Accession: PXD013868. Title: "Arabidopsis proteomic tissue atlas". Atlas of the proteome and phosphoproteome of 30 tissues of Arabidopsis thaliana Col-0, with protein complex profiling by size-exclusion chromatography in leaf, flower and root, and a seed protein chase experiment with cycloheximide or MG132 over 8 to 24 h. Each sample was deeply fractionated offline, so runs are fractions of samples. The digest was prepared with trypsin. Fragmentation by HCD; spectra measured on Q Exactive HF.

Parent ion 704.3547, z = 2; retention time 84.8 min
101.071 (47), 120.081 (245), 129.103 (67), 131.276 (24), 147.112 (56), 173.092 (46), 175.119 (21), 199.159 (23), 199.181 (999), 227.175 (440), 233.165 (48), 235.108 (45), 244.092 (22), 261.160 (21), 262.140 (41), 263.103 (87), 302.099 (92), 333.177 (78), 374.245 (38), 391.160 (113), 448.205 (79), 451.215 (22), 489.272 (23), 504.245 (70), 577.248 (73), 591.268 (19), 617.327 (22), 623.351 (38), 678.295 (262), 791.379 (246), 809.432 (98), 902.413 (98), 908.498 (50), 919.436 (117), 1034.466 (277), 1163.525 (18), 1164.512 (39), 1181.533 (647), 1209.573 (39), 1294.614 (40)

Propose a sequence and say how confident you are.
LIFDQLTEDADK
Conf.: 99%

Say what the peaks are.
y1 (147.112), y2 (262.140), y3 (333.177), y4 (448.205), y5 (577.248), y6 (678.295), y7 (791.379), y8 (919.436), y9 (1034.466), y10 (1181.533), y10++ (591.268), y11 (1294.614), b2 (227.175), b3 (374.245), b4 (489.272), b5 (617.327), y1-H2O (129.103), y8-NH3 (902.413), y8-H2O++ (451.215), y10-H2O (1163.525), y10-NH3 (1164.512), a2 (199.181), internal-IF-CO (233.165), internal-FD-CO (235.108), internal-DQ (244.092), internal-IF (261.160), internal-FD (263.103), internal-DAD (302.099), internal-FDQ (391.160), internal-IFDQ (504.245), imm(Q) (101.071), imm(F) (120.081)

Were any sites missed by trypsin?
Zero missed sites.

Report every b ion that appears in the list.
b2, b3, b4 and b5.

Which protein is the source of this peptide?
Uncharacterized protein T5E8_190 (T5E8_190, Q9FY76), residues 218 to 229 (shared; other genes: 3).

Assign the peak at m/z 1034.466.
What appears at m/z 1034.466 is y9, namely the last 9 residues (DQLTEDADK), charge 1+.